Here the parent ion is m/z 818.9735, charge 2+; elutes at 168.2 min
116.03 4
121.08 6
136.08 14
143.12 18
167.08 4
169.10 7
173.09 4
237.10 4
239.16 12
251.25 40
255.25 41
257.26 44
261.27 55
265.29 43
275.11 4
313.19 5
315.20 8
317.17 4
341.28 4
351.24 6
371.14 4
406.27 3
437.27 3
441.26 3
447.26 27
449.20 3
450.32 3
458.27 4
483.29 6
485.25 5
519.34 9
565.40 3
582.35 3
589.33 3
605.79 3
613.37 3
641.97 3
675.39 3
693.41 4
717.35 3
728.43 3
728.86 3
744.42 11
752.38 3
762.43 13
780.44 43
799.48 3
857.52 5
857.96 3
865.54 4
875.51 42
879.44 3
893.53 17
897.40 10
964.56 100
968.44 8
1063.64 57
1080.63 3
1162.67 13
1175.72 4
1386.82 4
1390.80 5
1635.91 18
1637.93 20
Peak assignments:
744.42: y7
406.27: b1 +[TMTpro]-T
519.34: b2 +I
693.41: b4 +SS
780.44: b5 +S
893.53: b6 +L
964.56: b7 +A
1063.64: b8 +V
1390.80: b11 +VDL
116.03: y1-H2O
675.39: b4-H2O
762.43: b5-H2O
875.51: b6-H2O
865.54: a6
Candidates, best first:
1) [TMTpro]-TISSSLAVVDLID	confident
Molecular formula: C66[13C]7H126N14[15N]2O25
Monoisotopic mass: 1635.9256 Da
Backbone bonds with an ion: 8 of 12
Precursor neutral mass: 1635.932 Da
Termini: one end was not made by the enzyme
Stretches of unproven order: V9-L11, I12-D13

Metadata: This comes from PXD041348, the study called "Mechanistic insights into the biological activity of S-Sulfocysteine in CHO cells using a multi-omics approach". The sample under study is from Cricetulus griseus. Recorded for this sample: run type: fraction series; strain: CHO-K1 GS; material: cells; extract: tryptic peptides, high pH reversed-phase fraction; fraction: fraction 2. Digested with trypsin. The mass spectrometer used for acquisition was timsTOF Pro.